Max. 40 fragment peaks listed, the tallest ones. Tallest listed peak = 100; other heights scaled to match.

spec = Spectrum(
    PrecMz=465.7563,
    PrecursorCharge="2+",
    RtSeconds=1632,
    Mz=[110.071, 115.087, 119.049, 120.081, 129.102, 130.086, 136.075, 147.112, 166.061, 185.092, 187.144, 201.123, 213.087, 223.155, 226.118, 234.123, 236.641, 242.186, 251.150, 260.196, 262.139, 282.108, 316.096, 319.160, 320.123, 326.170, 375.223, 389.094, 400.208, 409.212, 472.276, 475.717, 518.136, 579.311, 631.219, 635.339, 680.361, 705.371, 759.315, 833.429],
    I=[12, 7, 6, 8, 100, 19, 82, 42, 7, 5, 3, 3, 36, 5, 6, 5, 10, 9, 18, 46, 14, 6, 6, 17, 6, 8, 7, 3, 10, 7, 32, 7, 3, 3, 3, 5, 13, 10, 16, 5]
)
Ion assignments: 110.071 [Imm-H]; 120.081 [Imm-F]; 129.102 [y1-H2O]; 130.086 [y1-NH3]; 147.112 [y1]; 223.155 [a2]; 251.150 [b2]; 262.139 [y2]; 319.160 [y3]; 320.123 [FGD internal]; 400.208 [y7-H2O++]; 409.212 [y7++]; 579.311 [y5]; 680.361 [y6]
Top hit: LHTLFGDK
Confidence: 99%
Chemical formula: C43H67N11O12; Calculated mass: 929.4971 Da; Mass error: +1.1 ppm; Share of listed intensity explained: 45%; Bond coverage: 6 of 7; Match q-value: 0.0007; Protein: Albumin (ALB, P02768); Precursor neutral mass: 929.498 Da; Residues the ladder does not order: L4-F5

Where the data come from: The study covers Homo sapiens and Mycobacterium tuberculosis H37Rv. The sample: material: exhaled breath condensate; extract: total protein, trypsin digest. The proteins underwent trypsin digestion. The spectra were recorded on Q Exactive HF-X.